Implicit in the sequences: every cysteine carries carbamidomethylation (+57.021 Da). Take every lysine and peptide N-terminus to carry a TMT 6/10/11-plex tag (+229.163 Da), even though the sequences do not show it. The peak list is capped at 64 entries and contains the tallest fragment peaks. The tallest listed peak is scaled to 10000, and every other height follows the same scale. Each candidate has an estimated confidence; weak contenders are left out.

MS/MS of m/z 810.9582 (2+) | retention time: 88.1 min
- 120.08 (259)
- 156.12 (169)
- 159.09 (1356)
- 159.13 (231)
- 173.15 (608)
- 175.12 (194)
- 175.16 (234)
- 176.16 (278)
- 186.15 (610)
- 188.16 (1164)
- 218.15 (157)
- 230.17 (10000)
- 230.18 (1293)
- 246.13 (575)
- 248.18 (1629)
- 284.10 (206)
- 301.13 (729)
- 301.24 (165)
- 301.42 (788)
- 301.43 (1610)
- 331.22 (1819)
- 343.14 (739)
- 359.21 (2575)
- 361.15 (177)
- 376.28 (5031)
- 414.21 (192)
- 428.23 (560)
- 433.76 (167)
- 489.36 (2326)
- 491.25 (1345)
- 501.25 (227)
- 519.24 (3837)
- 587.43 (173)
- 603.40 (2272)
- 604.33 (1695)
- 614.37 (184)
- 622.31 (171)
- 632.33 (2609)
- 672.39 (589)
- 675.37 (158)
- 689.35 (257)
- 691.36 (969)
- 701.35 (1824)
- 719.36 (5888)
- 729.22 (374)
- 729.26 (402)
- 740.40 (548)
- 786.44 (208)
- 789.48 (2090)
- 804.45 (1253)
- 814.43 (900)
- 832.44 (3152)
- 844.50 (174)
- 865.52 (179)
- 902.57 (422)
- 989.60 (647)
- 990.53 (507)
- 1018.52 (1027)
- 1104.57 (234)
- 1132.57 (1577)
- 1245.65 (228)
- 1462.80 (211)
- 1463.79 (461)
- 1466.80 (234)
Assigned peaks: 376.28 -> y1+ +K; 489.36 -> y2+ +I; 603.40 -> y3+ +N; 789.48 -> y4+ +W; 902.57 -> y5+ +I; 989.60 -> y6+ +S; 359.21 -> b1+ +E; 519.24 -> b2+ +C; 632.33 -> b3+ +L; 719.36 -> b4+ +S; 832.44 -> b5+ +I; 1018.52 -> b6+ +W; 1132.57 -> b7+ +N; 1245.65 -> b8+ +I; 701.35 -> b4-H2O+; 814.43 -> b5-H2O+; 331.22 -> a1+; 491.25 -> a2+; 604.33 -> a3+; 691.36 -> a4+; 804.45 -> a5+; 990.53 -> a6+; 1104.57 -> a7+; 301.13 -> int. WN; 343.14 -> int. CLS-H2O; 361.15 -> int. CLS; 414.21 -> int. IWN; 501.25 -> int. SIWN; 159.09 -> immonium W; 230.17 -> whole tag
Peptide call: ECLSIWNIK (probable, 90%)
PTMs: only the fixed ones | Calculated mass: 1619.9111 Da | Error: -5.7 ppm | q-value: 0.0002 | Observed mass: 1619.902 Da | Order not fixed by the main ion series: none

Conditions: Sampled organism(s): Mus musculus. Experimental condition: run type: fraction series; material: hippocampus; time: 12 months of age; extract: RIPA-insoluble fraction (8 M urea, 2% SDS); tmt mix: wild type and N40K transgenic; fraction: 25. The digest was prepared with trypsin. Which instrument and fragmentation? Q Exactive HF and HCD.